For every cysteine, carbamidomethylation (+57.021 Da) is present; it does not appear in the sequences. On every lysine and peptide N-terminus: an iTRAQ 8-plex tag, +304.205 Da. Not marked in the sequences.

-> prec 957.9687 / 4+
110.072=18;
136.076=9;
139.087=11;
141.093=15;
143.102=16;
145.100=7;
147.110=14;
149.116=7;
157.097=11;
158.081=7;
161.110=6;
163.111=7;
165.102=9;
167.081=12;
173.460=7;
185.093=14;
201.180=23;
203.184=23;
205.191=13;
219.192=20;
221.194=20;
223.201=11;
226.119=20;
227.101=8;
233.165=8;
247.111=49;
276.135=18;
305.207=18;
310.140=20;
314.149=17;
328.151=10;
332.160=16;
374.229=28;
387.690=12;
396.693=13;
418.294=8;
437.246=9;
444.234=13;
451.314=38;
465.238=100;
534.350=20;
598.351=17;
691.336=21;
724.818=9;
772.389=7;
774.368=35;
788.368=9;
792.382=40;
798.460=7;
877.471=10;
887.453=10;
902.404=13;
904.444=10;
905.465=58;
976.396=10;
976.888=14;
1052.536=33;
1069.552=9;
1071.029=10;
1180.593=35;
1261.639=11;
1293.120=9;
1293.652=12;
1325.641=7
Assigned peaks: {"451.31": "y1 +K", "598.35": "y2 +M(+15.99)", "798.46": "y4 +SI", "772.39": "y10^2", "465.24": "b1 +C", "691.34": "b3 +PE", "792.38": "b4 +T", "905.47": "b5 +L", "1052.54": "b6 +F", "1180.59": "b7 +Q", "534.35": "y2-64", "774.37": "b4-18", "887.45": "b5-18", "437.25": "a1", "877.47": "a5", "310.14": "internal PET-18", "314.15": "internal PSF-18", "328.15": "internal PET", "332.16": "internal PSF", "110.07": "imm(H)", "136.08": "imm(Y)"}
Ranked matches: {"CPETLFQPSFIGM(+15.99)ESAGIHETTYNSIM(+15.99)K": "90%"}
Modifications: oxidation on M13 and oxidation on M27
Error: -5.6 ppm
Share of listed intensity explained: 48%
Cleavages seen: 10 of 27
Neutral mass: 3827.846 Da
Order taken from the database: P2-E3, P8-I18, H19-N24, S25-I26

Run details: The sample derives from Sus scrofa domesticus. Recorded for this sample: run type: fraction series; strain: Duroc x Landrace x Large White crossbred; material: longissimus dorsi skeletal muscle; multiplexed diets: control (1.31% lysine), lysine deficiency (0.83% lysine), lysine rescue, pooled reference; fraction: 8. Protease: trypsin. Instrument: Orbitrap Fusion (fragmentation by HCD).